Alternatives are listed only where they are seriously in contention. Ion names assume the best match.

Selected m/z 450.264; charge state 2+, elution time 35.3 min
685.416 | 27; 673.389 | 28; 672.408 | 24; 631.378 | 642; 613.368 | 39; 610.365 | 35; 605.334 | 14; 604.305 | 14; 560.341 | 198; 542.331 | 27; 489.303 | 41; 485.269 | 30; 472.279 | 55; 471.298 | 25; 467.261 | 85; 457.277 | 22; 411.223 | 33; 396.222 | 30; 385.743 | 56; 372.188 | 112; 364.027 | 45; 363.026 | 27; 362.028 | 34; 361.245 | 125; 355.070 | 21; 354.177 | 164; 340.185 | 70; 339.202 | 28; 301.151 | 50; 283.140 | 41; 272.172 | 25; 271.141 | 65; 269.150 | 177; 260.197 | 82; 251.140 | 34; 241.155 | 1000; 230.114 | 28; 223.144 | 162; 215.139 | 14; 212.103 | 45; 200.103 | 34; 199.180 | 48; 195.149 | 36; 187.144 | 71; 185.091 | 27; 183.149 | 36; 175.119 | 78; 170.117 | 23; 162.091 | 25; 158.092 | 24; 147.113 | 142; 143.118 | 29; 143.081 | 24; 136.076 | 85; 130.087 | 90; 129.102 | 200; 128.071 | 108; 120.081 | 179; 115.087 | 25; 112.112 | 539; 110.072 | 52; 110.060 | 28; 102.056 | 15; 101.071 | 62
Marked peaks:
* 147.113 = y1 +K
* 260.197 = y2 +I
* 361.245 = y3 +T
* 489.303 = y4 +Q
* 560.341 = y5 +A
* 631.378 = y6 +A
* 269.150 = b2 +[Delta:H(2)C(2)]-EL
* 340.185 = b3 +A
* 411.223 = b4 +A
* 129.102 = y1-H2O
* 130.087 = y1-NH3
* 471.298 = y4-H2O
* 472.279 = y4-NH3
* 542.331 = y5-H2O
* 613.368 = y6-H2O
* 251.140 = b2-H2O
* 128.071 = a1
* 241.155 = a2
* 115.087 = AA-CO internal
* 143.081 = AA internal
* 187.144 = TI-CO internal
* 200.103 = AQ internal
* 212.103 = QT-H2O internal
* 215.139 = TI internal
* 230.114 = QT internal
* 271.141 = AAQ internal
* 283.140 = AQT-H2O internal
* 301.151 = AQT internal
* 372.188 = AAQT internal
* 101.071 = Q immonium
* 102.056 = E immonium
Possible sequences:
- [Delta:H(2)C(2)]-ELAAQTIK | high, 85%
- anything else | very low, 15%
Calculated monoisotopic mass: 898.5124 Da | Bond coverage: 6 of 7 | Protein match: Inter-alpha-trypsin inhibitor heavy chain H1 (ITIH1, P19827) | Position in protein: 215-222 | Species: Homo sapiens | Observed mass: 898.513 Da | Order not fixed by the main ion series: E1-L2

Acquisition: The sample derives from Homo sapiens. Conditions of this sample: material: brain tumor tissue lysate; treatment: immunoprecipitation with anti-ANXA2 antibody; extract: ANXA2 immunoprecipitate, SDS-PAGE separated. For digestion, trypsin was used. Fragmentation by HCD; spectra measured on Q Exactive.